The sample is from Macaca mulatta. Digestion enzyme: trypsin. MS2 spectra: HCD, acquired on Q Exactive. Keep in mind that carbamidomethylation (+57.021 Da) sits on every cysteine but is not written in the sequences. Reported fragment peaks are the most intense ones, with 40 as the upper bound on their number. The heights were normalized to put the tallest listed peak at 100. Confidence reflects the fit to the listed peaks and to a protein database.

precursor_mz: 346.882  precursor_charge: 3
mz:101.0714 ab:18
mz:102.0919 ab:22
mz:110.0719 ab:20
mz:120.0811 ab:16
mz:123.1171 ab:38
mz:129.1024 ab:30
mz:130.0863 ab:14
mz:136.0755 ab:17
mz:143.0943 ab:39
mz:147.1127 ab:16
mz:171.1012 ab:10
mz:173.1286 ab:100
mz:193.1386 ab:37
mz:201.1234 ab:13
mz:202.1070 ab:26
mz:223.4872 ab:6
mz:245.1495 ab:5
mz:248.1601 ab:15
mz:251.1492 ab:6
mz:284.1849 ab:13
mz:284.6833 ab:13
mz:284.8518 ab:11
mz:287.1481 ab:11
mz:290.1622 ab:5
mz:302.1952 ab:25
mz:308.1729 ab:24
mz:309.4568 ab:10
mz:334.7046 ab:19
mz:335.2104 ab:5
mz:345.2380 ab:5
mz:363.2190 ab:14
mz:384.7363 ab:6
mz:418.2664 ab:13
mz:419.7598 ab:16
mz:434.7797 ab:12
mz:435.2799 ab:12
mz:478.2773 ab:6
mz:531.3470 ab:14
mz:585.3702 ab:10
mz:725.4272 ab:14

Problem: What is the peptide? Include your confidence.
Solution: TVLGHLGITK
Confidence: confident, 99%
Close rivals: none close

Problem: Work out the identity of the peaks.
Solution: 147.11 [y1] | 248.16 [y2] | 418.27 [y4] | 531.35 [y5] | 334.70 [y6++] | 725.43 [y7] | 363.22 [y7++] | 419.76 [y8++] | 201.12 [b2] | 129.10 [y1-H2O] | 130.09 [y1-NH3] | 173.13 [a2] | 308.17 [internal LGH] | 110.07 [imm(H)]

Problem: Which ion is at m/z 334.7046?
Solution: m/z 334.7046 = y6++; the last 6 residues (HLGITK), charge 2+.

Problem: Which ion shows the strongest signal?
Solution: The peak at m/z 173.1286 belongs to a2, i.e. the first 2 residues (TV), charge 1+, minus CO.

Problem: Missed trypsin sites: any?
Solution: Zero missed sites.

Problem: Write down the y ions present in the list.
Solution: y1, y2, y4, y5, y6, y7 and y8.